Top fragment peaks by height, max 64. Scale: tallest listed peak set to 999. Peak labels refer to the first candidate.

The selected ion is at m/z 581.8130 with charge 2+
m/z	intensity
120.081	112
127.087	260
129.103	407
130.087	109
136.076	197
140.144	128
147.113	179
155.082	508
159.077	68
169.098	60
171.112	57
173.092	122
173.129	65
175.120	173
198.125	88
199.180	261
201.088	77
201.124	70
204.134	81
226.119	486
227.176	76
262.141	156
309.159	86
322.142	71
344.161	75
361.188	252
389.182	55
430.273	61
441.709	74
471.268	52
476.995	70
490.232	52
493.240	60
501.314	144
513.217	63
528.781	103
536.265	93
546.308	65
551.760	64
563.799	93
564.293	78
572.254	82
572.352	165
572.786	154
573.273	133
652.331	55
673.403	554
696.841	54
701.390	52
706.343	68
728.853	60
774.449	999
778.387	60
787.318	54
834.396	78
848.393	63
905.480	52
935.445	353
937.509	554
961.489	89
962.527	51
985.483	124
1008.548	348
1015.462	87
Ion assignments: 774.449 y8, 673.403 y7, 937.509 y9, 155.082 b2, 226.119 b3, 1008.548 y10, 127.087 a2, 361.188 a4, 136.076 imm. Y, 175.120 y1, 572.352 y6, 501.314 y5, 573.273 b6-H2O, 173.092 internal TA, 198.125 a3, 430.273 y4, 169.098 internal PA, 389.182 b4, 490.232 b5
Putative peptide: GPAYTTAAGVVR
Est. probability: 99%
Competing matches: n/a
Modified residues: none; Explained intensity: 54%; Backbone bonds with an ion: 8 of 11; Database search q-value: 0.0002

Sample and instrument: Protease for the digest: trypsin. MS/MS on LTQ Orbitrap Elite, fragmentation by HCD.